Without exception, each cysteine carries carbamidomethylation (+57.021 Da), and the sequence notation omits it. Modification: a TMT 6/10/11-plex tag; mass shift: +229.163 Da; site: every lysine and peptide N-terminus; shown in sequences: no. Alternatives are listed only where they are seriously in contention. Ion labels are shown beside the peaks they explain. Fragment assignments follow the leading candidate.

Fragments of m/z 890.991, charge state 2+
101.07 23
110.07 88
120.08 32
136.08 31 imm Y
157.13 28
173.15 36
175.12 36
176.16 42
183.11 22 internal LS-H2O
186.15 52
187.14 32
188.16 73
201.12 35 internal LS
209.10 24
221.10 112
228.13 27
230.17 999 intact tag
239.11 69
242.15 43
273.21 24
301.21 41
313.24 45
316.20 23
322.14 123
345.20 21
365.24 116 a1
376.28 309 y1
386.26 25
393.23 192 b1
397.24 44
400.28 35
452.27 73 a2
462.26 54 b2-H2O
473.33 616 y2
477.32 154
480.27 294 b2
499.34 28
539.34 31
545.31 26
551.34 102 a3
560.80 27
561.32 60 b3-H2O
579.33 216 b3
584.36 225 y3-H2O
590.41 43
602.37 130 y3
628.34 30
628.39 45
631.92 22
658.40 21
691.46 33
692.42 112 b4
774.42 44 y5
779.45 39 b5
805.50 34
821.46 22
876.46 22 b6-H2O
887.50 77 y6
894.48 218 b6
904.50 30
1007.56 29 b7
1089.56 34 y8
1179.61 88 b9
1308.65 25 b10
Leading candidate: YSVLSDLGDEPK
Estimated confidence: near certain, 99%
Lower-ranked matches: none
PTMs: only the fixed ones
Elemental formula: C74[13C]8H131N15[15N]2O26
Monoisotopic mass: 1779.9660 Da
Share of listed intensity explained: 72%
Bonds covered: 10 of 11
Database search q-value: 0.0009
Source protein: Cardiomyopathy-associated protein 5 (Cmya5, Q70KF4)
Location: 1415-1426
Observed mass: 1779.967 Da
Stretches of unproven order: G8-D9

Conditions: The sample was obtained from Mus musculus. The sample: strain: C57BL/6 background; material: tibialis anterior muscle; health: mixed: healthy and Duchenne muscular dystrophy models; time: 80 weeks of age; multiplexed genotypes: wild type, mdx, mdx52 (3 mice each); fraction: IEF fraction 22. The protease here was trypsin. The instrument in this experiment was Q Exactive; ions were fragmented by HCD.